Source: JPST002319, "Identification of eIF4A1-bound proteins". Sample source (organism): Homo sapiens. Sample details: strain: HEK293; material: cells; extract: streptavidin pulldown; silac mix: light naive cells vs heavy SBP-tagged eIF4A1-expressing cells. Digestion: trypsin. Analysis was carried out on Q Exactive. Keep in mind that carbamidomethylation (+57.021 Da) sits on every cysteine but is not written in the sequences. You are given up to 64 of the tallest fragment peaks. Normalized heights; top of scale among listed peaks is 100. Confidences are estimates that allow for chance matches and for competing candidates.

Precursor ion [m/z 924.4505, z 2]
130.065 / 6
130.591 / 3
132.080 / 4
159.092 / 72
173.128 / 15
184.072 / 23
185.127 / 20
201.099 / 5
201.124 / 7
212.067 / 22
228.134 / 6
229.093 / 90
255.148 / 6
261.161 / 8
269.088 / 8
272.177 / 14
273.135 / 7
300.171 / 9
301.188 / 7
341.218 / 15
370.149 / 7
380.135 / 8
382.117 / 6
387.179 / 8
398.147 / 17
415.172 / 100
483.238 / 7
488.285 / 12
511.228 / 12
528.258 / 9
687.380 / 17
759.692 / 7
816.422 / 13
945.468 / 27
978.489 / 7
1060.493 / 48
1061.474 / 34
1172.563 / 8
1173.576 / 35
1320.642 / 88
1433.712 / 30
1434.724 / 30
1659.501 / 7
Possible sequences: {"NNWIFIDEEQAFGVR[Label:13C(6)15N(4)]": 0.99}
Chemical formula: C78[13C]6H120N18[15N]4O25 | Theoretical neutral mass: 1846.8878 Da | Error: -0.7 ppm | Intensity explained: 72% | Backbone bonds with an ion: 11 of 14 | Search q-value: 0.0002 | Source protein: Protein PRRC2B (PRRC2B, Q5JSZ5) | Residues: 1047-1061 | Precursor neutral mass: 1846.886 Da
Matched peaks:
130.065 / 6 [unassigned]
130.591 / 3 [unassigned]
132.080 / 4 [unassigned]
159.092 / 72 [Imm-W]
173.128 / 15 [unassigned]
184.072 / 23 [unassigned]
185.127 / 20 [y1]
201.099 / 5 [a2]
201.124 / 7 [unassigned]
212.067 / 22 [b2-NH3]
228.134 / 6 [unassigned]
229.093 / 90 [b2]
255.148 / 6 [unassigned]
261.161 / 8 [int. IF]
269.088 / 8 [unassigned]
272.177 / 14 [int. WI-CO]
273.135 / 7 [unassigned]
300.171 / 9 [int. WI]
301.188 / 7 [unassigned]
341.218 / 15 [y3]
370.149 / 7 [unassigned]
380.135 / 8 [unassigned]
382.117 / 6 [unassigned]
387.179 / 8 [a3]
398.147 / 17 [b3-NH3]
415.172 / 100 [b3]
483.238 / 7 [unassigned]
488.285 / 12 [y4]
511.228 / 12 [b4-NH3]
528.258 / 9 [b4]
687.380 / 17 [y6]
759.692 / 7 [unassigned]
816.422 / 13 [y7]
945.468 / 27 [y8]
978.489 / 7 [unassigned]
1060.493 / 48 [y9]
1061.474 / 34 [unassigned]
1172.563 / 8 [unassigned]
1173.576 / 35 [y10]
1320.642 / 88 [y11]
1433.712 / 30 [unassigned]
1434.724 / 30 [unassigned]
1659.501 / 7 [unassigned]